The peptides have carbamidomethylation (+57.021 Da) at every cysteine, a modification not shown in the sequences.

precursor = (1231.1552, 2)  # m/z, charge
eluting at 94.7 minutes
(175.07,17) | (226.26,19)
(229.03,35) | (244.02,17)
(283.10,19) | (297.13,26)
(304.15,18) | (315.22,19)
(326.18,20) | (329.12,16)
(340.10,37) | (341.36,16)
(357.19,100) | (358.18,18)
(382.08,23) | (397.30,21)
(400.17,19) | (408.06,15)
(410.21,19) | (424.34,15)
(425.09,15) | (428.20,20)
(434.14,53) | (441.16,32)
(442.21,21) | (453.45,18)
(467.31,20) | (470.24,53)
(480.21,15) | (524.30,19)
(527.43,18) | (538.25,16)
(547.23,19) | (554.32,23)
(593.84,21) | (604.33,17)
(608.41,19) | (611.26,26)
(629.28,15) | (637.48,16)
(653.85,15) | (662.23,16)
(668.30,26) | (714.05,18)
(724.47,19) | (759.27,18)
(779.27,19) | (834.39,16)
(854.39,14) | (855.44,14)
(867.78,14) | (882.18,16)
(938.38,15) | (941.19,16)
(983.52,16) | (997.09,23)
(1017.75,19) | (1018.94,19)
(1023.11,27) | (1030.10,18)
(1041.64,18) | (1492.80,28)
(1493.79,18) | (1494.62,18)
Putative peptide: AGVSIGSGIGGLPGIEIESVNLHER, probability 0.90
Mods: none | Theoretical neutral mass: 2460.2973 Da | Share of listed intensity explained: 27% | Bonds covered: 10 of 24 | Measured neutral mass: 2460.296 Da
Annotation: 175.07 [y1]; 297.13 [b4-H2O]; 304.15 [y2]; 315.22 [b4]; 400.17 [a5]; 410.21 [b5-H2O]; 428.20 [b5]; 441.16 [y3]; 467.31 [b6-H2O]; 554.32 [y4 or b7-H2O]; 611.26 [b8-H2O]; 629.28 [b8]; 668.30 [y5]; 854.39 [y7]; 983.52 [y8]; 1017.75 [y20^2]; 1492.80 [y13]; 1493.79 [y13+i]

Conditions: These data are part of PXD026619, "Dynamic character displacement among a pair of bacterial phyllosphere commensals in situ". The study's record names Rhizobium sp. Leaf68 and Sphingomonas sp. Leaf257. Proteins were subjected to digestion with trypsin. Instrument: Orbitrap Fusion (fragmentation by HCD). Fragment tolerance: 0.5 m/z.